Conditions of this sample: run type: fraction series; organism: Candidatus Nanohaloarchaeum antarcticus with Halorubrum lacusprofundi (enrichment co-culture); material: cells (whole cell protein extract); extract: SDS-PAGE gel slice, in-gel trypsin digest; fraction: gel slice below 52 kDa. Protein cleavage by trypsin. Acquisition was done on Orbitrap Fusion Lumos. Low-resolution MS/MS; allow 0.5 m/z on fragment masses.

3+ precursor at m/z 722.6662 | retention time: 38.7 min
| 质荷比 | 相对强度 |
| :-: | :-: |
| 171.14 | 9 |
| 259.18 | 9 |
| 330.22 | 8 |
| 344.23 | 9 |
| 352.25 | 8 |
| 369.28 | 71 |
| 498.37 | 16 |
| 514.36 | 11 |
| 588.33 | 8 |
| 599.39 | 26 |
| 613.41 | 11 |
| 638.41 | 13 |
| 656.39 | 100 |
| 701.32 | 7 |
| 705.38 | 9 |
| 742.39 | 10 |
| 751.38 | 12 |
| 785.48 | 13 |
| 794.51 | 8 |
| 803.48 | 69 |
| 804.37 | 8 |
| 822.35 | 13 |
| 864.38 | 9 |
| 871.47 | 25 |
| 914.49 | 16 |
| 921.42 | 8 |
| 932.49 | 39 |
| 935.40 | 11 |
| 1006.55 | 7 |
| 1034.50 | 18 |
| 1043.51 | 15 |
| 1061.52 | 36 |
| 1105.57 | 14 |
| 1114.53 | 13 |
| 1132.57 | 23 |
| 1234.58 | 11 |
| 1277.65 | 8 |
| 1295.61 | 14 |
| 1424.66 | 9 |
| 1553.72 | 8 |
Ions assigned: 171.14 [b2] | 352.25 [y3-17] | 369.28 [y3] | 498.37 [y4] | 514.36 [b5] | 599.39 [y5] | 613.41 [b6] | 638.41 [y6-18] | 656.39 [y6] | 742.39 [b7] | 785.48 [y7-18] | 803.48 [y7] | 804.37 [y7 M+1] | 871.47 [b8] | 914.49 [y8-18] | 932.49 [y8] | 1006.55 [a9] | 1034.50 [b9] | 1043.51 [y9-18] | 1061.52 [y9] | 1105.57 [b10] | 1114.53 [y10-18] | 1132.57 [y10] | 1234.58 [b11] | 1277.65 [y11-18] | 1295.61 [y11] | 1424.66 [y12] | 1553.72 [y13]
Ranking:
#1 AVIDDVEEYAEEFGTEPPR (0.99)
Modifications: none
Calculated mass: 2164.9801 Da
Share of listed intensity explained: 85%
Backbone bonds with an ion: 13 of 18
Observed mass: 2164.977 Da
Order taken from the database: A1-V2, I3-D5, P17-R19